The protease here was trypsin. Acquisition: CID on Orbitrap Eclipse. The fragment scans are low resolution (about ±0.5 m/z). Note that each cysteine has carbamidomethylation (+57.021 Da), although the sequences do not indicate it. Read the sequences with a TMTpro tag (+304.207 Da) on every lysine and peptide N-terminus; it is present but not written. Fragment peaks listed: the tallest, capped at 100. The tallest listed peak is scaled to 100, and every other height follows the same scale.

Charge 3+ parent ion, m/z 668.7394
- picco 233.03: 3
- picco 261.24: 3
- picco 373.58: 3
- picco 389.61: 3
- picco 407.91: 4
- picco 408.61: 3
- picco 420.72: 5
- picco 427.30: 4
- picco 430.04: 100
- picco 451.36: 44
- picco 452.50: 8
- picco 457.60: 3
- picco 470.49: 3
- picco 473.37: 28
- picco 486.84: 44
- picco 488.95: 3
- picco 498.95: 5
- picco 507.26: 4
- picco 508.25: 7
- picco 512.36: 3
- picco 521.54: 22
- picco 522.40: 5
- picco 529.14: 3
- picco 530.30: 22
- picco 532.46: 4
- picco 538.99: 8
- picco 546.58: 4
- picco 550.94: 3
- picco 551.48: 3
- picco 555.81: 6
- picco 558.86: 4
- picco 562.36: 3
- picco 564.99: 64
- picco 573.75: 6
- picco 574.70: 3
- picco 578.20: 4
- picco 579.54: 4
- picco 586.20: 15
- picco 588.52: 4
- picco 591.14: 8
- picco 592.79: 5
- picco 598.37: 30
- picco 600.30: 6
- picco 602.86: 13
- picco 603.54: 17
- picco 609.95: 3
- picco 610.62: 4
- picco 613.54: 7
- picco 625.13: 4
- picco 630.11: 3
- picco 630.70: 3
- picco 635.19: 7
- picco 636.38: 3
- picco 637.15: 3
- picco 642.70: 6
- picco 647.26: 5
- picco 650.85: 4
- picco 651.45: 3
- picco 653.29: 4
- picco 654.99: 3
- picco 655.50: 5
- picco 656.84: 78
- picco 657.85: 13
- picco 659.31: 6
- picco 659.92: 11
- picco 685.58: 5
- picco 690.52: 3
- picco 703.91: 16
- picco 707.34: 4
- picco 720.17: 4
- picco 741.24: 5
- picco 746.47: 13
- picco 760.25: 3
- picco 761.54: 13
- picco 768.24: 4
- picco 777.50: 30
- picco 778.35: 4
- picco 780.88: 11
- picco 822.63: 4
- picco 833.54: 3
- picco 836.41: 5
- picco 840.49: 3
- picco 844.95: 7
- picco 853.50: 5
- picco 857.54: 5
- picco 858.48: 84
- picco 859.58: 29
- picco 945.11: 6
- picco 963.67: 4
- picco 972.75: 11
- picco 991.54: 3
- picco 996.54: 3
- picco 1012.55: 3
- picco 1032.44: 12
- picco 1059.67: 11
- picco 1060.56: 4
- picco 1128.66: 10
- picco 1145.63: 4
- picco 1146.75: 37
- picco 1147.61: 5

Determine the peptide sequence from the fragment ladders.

From precursor m/z 668.7394 and charge 3+, the neutral mass comes to 2003.196 Da.

The y series is read from the C-terminus and starts from water plus a proton (19.018):
y1 451.36: +432.34 = K(+304.21)
y2 598.37: +147.01 = F
y3 761.54: +163.17 = Y
y4 858.48: +96.94 = P
y6 1032.44: +173.96 = a mass that would fit S + S
y7 1145.63: +113.19 = L/I
Spacing between the final y ion and MH+: 858.57 = an unread stretch

Reading from the N-terminal end, the b series starts at a proton (1.007):
b(n) 746.47: +745.46 = an unread stretch
b(n) 972.75: +226.28 = a gap, perhaps E + P, or L/I + L/I
b(n) 1059.67: +86.92 = S
b(n) 1146.75: +87.08 = S

From b 746.47, y 1145.63 and the neutral mass: 113.11 = L/I

Sequence with mass gaps: [gap 745.46]LLSSPYFK. Read L as L or I.

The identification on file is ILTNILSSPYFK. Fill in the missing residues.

[+304.2071]-ILTN weighs 745.466, for the gap of 745.46.
Its calculated mass is 2003.195 Da, and the precursor gives 2003.196.

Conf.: very strong
Peak annotations:
* 430.04 = y4^2
* 451.36 = y1
* 452.50 = y1+i
* 473.37 = y5^2
* 486.84 = b6^2
* 521.54 = b7-H2O^2
* 530.30 = b7^2
* 564.99 = b8-H2O^2
* 598.37 = y2
* 703.91 = b10^2
* 746.47 = b4
* 761.54 = y3
* 777.50 = b11^2
* 840.49 = y4-H2O
* 858.48 = y4
* 972.75 = b6
* 1032.44 = y6
* 1059.67 = b7
* 1060.56 = b7+i
* 1128.66 = b8-H2O or y7-NH3
* 1145.63 = y7
* 1146.75 = b8
* 1147.61 = b8+i